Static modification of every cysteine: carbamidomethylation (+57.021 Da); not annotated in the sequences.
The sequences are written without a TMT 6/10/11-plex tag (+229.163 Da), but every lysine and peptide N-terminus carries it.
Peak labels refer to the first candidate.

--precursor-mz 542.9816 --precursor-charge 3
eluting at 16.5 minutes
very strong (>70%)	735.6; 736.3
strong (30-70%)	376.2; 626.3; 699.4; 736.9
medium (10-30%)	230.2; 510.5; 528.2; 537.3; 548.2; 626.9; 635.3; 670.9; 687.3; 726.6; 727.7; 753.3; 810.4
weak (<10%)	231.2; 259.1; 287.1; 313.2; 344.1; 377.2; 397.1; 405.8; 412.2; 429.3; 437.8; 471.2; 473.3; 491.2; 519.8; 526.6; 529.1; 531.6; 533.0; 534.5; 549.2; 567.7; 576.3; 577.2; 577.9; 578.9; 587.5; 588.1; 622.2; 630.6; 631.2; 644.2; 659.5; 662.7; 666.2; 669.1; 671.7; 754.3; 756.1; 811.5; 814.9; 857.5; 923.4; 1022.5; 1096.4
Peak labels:
- 626.3: b11++
- 376.2: y1
- 670.9: y11++
- 548.2: y3
- 528.2: b4
- 687.3: y4-NH3
- 537.3: precursor-H2O+++
- 753.3: b6
- 810.4: b7
- 405.8: b7++
- 529.1: b4 isotope
- 578.9: y9++
- 287.1: b1
- 471.2: b3
- 491.2: y2
- 923.4: b8
- 549.2: y3 isotope
- 473.3: y2-H2O
- 754.3: b6 isotope
- 811.5: b7 isotope
- 259.1: a1
- 622.2: y10++
- 437.8: y6++
Peptide call: GPSGPQGIRGDK
Confidence: 99%
Molecular formula: C64[13C]8H121N19[15N]2O21 | Error: -1.6 ppm | Matched intensity: 35% | Bond coverage: 10 of 11 | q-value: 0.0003 | Species: Homo sapiens | Precursor neutral mass: 1625.923 Da | Order not fixed by the main ion series: P5-Q6

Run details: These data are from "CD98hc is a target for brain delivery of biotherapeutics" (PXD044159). The sample material stems from Homo sapiens. The digest was prepared with trypsin. Measured on Orbitrap Fusion (CID). Fragment m/z values are accurate only to about 0.5.